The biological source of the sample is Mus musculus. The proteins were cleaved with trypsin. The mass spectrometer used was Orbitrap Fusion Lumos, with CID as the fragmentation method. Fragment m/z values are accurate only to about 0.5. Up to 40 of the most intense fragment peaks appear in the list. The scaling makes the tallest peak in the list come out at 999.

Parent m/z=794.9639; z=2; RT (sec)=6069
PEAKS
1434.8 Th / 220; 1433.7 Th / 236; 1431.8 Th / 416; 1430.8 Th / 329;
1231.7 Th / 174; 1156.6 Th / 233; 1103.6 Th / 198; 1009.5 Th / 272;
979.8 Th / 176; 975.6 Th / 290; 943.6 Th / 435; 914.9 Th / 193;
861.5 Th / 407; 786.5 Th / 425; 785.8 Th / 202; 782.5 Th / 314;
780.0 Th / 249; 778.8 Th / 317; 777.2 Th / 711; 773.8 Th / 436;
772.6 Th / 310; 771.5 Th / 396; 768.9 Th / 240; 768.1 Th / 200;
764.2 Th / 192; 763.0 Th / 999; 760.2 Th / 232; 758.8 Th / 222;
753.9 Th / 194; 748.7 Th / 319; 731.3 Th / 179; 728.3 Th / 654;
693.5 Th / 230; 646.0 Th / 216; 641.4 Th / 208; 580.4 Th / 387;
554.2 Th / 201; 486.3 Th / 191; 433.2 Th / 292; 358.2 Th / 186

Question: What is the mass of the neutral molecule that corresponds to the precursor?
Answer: (m/z − 1.00728) × 2 = 1587.913 Da.

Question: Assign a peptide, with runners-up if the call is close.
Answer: [+229.1629]-QQQNAPLFGK[+229.1629]
Confidence: 99%

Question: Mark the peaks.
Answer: 433.2 is y2; 580.4 is y3; 693.5 is y4; 861.5 is y6; 975.6 is y7; 1103.6 is y8; 1231.7 is y9; 358.2 is b1; 486.3 is b2; 728.3 is b4; 1009.5 is b7; 1156.6 is b8; 785.8 is precursor-18(2+)

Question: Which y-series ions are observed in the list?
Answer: y2, y3, y4, y6, y7, y8 and y9.

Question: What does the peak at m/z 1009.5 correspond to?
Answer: At m/z 1009.5 the ion is b7, which denotes the first 7 residues (QQQNAPL), charge 1+.

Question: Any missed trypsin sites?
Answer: Missed sites: 0.